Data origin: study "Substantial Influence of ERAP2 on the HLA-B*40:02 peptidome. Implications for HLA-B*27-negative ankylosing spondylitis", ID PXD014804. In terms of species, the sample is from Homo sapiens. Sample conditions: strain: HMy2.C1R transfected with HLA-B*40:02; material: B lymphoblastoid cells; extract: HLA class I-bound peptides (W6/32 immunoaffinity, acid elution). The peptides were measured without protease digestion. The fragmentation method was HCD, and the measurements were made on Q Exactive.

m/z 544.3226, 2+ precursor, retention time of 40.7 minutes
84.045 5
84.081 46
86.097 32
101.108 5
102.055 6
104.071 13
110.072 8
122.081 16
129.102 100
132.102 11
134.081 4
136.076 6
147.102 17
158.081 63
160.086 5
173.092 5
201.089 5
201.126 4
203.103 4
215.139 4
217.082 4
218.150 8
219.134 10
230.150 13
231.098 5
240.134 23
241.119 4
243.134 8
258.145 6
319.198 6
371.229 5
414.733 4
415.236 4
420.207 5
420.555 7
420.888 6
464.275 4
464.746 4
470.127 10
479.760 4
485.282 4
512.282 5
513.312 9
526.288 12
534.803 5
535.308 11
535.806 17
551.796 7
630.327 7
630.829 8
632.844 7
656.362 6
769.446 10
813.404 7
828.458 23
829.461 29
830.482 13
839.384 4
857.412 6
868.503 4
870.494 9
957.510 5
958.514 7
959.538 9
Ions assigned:
| m/z | ion |
|---|---|
| 84.08 | K-NH3 immonium |
| 86.10 | L/I immonium |
| 240.13 | b2-H2O |
| 535.81 | parent-NH3^2+ |
| 230.15 | a2 |
| 769.45 | b7 |
| 959.54 | y9 |
| 870.49 | b8 |
| 218.15 | y2 |
| 258.15 | b2 |
| 656.36 | b6 |
| 102.06 | E immonium |
| 319.20 | y3 |
| 101.11 | a1 |
| 371.23 | b3 |
| 84.05 | E-H2O immonium |
| 241.12 | b2-NH3 |
| 201.13 | y2-NH3 |
ID: KELEGVITKA
Conf.: very high, 99%
Elemental formula: C48H86N12O16 | Calculated monoisotopic mass: 1086.6285 Da | Bond coverage: 6 of 9 | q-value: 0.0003 | Protein: General vesicular transport factor p115 (USO1, O60763) | Protein's organism: Homo sapiens | Residues whose order the peaks leave open: E4-V6, K9-A10